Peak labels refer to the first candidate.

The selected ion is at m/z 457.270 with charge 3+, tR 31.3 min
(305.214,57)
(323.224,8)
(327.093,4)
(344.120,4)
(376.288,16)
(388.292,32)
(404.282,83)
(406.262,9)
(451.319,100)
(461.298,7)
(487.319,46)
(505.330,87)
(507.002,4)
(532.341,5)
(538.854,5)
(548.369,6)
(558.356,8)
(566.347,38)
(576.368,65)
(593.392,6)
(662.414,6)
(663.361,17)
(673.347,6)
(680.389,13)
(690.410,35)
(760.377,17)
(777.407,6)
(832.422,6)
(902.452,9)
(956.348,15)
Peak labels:
  305.214 whole tag
  344.120 int NND
  376.288 a1
  404.282 b1
  451.319 y1
  487.319 b2-H2O
  505.330 b2
  548.369 a3
  558.356 b3-H2O
  566.347 y2
  576.368 b3
  662.414 a4
  663.361 y3-NH3
  680.389 y3
  690.410 b4
  777.407 y4-NH3
  902.452 b6-NH3
Peptide: [+304.2071]-VTANNDK[+304.2071] 99%
Intensity explained: 83%; Cleavages seen: 6 of 6; Protein: Filamin-A (FLNA, P21333); Position in protein: 332-338; Measured neutral mass: 1368.788 Da

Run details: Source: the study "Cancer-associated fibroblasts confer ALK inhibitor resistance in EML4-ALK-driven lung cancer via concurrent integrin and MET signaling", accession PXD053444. The sample was taken from Homo sapiens. Experimental condition: run type: fraction series; extract: whole proteome (no phospho-enrichment); tmt channels: vehicle (DMSO) or ALK inhibitor (AL1), monoculture or coculture with fibroblasts, 4 replicates each; fraction: 14. The digesting enzyme was trypsin. Spectrometer: Q Exactive.